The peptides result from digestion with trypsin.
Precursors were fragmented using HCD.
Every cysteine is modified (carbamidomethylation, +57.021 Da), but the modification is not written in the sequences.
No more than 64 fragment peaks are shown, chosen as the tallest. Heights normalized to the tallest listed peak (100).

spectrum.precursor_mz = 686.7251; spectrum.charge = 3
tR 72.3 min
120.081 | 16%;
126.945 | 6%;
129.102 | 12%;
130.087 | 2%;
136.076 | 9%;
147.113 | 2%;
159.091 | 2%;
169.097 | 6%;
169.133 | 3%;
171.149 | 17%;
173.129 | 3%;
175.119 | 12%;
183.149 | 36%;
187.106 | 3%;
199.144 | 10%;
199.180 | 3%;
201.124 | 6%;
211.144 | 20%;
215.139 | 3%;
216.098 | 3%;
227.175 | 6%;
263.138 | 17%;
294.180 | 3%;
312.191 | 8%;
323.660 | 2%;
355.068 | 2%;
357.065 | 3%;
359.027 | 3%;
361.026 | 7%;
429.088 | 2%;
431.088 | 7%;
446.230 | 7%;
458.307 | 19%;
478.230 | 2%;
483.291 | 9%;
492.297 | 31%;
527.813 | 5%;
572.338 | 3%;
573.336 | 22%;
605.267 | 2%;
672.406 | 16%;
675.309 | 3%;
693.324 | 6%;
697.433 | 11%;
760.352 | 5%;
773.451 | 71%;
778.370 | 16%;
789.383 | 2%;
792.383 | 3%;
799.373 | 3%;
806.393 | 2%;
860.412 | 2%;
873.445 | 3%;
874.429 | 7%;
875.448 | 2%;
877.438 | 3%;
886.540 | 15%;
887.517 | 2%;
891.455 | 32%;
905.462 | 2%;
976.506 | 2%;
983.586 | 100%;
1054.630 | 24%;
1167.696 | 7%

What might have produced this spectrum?
VVSQYSNLLAPITVDAVLR
Certainty: 0.99

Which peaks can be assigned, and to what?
{"y1 +R": 175.119, "y4 +AVL": 458.307, "y5 +D": 573.336, "y6 +V": 672.406, "y7 +T": 773.451, "y8 +I": 886.540, "y9 +P": 983.586, "y9^2+": 492.297, "y10 +A": 1054.630, "y10^2+": 527.813, "y11 +L": 1167.696, "b2 +VV": 199.144, "b7": 778.370, "b8 +L": 891.455, "y9-H2O^2+": 483.291, "b7-H2O": 760.352, "b8-H2O": 873.445, "b8-NH3": 874.429, "a2": 171.149, "internal-AP": 169.097, "internal-TV-CO": 173.129, "internal-PI-CO": 183.149, "internal-VS": 187.106, "internal-LL-CO": 199.180, "internal-TV": 201.124, "internal-PI": 211.144, "internal-IT": 215.139, "internal-SQ": 216.098, "internal-LL": 227.175, "internal-PIT-H2O": 294.180, "internal-PIT": 312.191, "internal-VSQY": 478.230, "imm Y": 136.076}

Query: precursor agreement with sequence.
The expected m/z is 686.7246, making the error +0.7 ppm.